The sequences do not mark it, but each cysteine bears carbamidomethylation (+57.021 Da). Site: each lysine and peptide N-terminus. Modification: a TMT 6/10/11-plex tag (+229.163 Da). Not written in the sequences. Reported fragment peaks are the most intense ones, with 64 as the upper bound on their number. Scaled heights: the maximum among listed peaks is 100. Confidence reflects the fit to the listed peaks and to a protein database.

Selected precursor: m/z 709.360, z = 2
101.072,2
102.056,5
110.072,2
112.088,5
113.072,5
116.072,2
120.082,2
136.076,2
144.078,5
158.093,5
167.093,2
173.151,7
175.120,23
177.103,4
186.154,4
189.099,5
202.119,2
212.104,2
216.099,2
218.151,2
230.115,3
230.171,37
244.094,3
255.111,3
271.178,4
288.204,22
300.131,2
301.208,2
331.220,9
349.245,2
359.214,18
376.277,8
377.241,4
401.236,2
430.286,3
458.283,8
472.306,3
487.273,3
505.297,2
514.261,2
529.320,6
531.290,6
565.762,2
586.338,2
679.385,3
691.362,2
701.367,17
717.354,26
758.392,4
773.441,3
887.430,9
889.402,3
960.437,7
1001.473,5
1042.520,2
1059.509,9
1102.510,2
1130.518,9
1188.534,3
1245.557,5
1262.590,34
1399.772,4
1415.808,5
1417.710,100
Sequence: EVAGDGENEIR
ID confidence: near certain
Mods: only the fixed ones
Monoisotopic mass: 1416.7048 Da
Share of listed intensity explained: 71%
Backbone bonds with an ion: 10 of 10
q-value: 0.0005
Organism: Cupriavidus necator
Order not fixed by the main ion series: none
Explained peaks: immonium E at 102.056 | immonium R-NH3 at 112.088 | y1-NH3 at 158.093 | y1 at 175.120 | int(EN-CO) at 216.099 | whole tag at 230.171 | int(EN) at 244.094 | y2-NH3 at 271.178 | y2 at 288.204 | a1 at 331.220 | b1 at 359.214 | a2 at 430.286 | b2 at 458.283 | y4-NH3 at 514.261 | b3 at 529.320 | y4 at 531.290 | b4 at 586.338 | b5 at 701.367 | y6 at 717.354 | b6 at 758.392 | b7 at 887.430 | y8 at 889.402 | y9 at 960.437 | b8 at 1001.473 | y10 at 1059.509 | b9 at 1130.518 | p at 1417.710

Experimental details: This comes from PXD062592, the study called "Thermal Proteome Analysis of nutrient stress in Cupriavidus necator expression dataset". The analysed material came from Cupriavidus necator H16. Sample details: strain: H16; material: cells. The proteins underwent trypsin digestion. MS/MS acquired on Q Exactive. Charge deconvolution was applied to those fragments whose charge was readable.